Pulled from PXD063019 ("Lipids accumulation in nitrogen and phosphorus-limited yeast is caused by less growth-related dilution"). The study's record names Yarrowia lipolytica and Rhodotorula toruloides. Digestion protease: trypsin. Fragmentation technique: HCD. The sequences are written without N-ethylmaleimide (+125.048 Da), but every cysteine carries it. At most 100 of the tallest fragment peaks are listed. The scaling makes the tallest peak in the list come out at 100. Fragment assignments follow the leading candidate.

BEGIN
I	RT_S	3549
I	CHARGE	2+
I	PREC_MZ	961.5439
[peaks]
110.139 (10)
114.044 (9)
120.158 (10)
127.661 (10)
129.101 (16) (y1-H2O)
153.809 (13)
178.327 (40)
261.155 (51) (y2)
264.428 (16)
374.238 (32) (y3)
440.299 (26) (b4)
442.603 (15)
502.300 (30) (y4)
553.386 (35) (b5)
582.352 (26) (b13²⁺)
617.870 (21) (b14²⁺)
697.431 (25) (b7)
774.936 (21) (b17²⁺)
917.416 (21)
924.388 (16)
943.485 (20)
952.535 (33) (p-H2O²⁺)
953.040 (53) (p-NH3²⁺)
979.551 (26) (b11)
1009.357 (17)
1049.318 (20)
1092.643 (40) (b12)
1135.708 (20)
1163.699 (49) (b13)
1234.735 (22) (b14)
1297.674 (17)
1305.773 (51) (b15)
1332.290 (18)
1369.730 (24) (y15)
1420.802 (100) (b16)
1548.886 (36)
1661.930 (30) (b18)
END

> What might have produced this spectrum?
{"RVAIIGSGPAGLAAADQLNK": "very high"}

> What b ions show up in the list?
b4, b5, b7, b11, b12, b13, b14, b15, b16, b17 and b18.